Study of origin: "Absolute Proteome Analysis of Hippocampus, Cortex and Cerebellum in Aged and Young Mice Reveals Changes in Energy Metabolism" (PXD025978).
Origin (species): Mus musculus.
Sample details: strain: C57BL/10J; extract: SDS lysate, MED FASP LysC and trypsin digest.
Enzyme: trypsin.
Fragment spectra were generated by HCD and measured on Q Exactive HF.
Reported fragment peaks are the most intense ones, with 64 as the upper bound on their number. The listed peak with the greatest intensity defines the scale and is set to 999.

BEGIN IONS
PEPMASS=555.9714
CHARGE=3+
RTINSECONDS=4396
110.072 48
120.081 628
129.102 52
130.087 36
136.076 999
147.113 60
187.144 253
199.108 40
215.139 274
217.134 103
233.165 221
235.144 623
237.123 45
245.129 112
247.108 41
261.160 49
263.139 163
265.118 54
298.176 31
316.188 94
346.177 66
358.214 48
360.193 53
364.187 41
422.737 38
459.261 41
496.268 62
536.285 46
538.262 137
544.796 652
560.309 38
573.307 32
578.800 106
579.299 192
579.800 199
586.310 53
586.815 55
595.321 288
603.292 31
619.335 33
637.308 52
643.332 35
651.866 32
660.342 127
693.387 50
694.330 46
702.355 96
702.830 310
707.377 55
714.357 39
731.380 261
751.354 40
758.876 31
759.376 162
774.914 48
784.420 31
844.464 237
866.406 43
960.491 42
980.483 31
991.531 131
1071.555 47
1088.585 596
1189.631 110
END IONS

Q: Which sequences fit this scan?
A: VYTLTPFLANNREK (0.99)

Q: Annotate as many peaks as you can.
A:
136.076,imm(Y)
544.796,y9++
120.081,imm(F)
235.144,a2
1088.585,y9
595.321,y10++
215.139,internal-TL
731.380,y6
187.144,internal-TL-CO
844.464,y7
233.165,internal-FL-CO
263.139,b2
991.531,y8
660.342,y5
245.129,b2-H2O
1189.631,y10
316.188,internal-TLT
346.177,b3-H2O
496.268,y8++
147.113,y1
586.815,y10-H2O++ isotope
265.118,internal-YT
586.310,y10-H2O++
129.102,y1-H2O
693.387,y12-H2O++
261.160,internal-FL
774.914,y13-H2O++
358.214,internal-PFL
1071.555,y9-NH3
536.285,y9-NH3++
237.123,internal-YT-CO
247.108,internal-YT-H2O
459.261,b4-H2O
364.187,b3
199.108,internal-TP
714.357,y6-NH3
560.309,b5-H2O
422.737,y7++
130.087,y1-NH3
651.866,y11++
298.176,internal-TLT-H2O

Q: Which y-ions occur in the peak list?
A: y1, y5, y6, y7, y8, y9, y10 and y11.